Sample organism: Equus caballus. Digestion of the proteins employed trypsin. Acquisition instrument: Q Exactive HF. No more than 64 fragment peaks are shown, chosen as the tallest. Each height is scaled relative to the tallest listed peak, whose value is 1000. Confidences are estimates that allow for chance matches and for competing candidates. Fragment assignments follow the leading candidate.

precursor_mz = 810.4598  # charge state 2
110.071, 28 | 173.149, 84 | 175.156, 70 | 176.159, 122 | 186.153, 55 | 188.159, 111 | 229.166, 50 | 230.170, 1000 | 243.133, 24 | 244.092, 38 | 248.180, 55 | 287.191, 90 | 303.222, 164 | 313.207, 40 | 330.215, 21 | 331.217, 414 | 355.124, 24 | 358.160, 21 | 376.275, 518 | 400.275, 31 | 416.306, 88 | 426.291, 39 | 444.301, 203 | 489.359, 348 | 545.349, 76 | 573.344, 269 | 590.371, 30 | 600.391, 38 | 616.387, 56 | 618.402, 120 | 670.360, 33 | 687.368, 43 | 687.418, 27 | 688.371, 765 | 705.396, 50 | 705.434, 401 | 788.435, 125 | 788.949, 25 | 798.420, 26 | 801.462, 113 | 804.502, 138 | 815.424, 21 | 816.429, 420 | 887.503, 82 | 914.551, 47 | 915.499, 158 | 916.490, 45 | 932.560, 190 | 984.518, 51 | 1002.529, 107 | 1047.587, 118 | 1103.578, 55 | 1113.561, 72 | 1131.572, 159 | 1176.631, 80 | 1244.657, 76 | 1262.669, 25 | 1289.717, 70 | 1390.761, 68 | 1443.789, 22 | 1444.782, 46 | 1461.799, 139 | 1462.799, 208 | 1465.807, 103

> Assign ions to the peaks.
- y1 +K(tmt), 376.275
- y2 +L, 489.359
- y3 +E, 618.402
- y4 +S, 705.434
- y5 +V, 804.502
- y6 +Q, 932.560
- y7 +D, 1047.587
- y8 +E, 1176.631
- y9 +L, 1289.717
- b1 +(tmt)-T, 331.217
- b2 +L, 444.301
- b3 +E, 573.344
- b4 +D, 688.371
- b5 +Q, 816.429
- b6 +V, 915.499
- b7 +S, 1002.529
- b8 +E, 1131.572
- b9 +L, 1244.657
- y3-H2O, 600.391
- y4-H2O, 687.418
- y6-H2O, 914.551
- b2-H2O, 426.291
- b4-H2O, 670.360
- b5-H2O, 798.420
- b7-H2O, 984.518
- b8-H2O, 1113.561
- a1, 303.222
- a2, 416.306
- a3, 545.349
- a5, 788.435
- a6, 887.503
- a8, 1103.578
- prec-H2O++, 801.462
- int LE, 243.133
- int DQ, 244.092
- int LED, 358.160
- tag ion, 230.170

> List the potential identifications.
(tmt)-TLEDQVSELK(tmt) 0.99

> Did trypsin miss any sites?
No missed sites.

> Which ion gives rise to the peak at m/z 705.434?
What appears at m/z 705.434 is y4, namely the last 4 residues (SELK), charge 1+.

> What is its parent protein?
Myosin-2 (MYH2, Q8MJV1), residues 1253 to 1262 (shared; other genes: 1).

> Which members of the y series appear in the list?
y1, y2, y3, y4, y5, y6, y7, y8 and y9.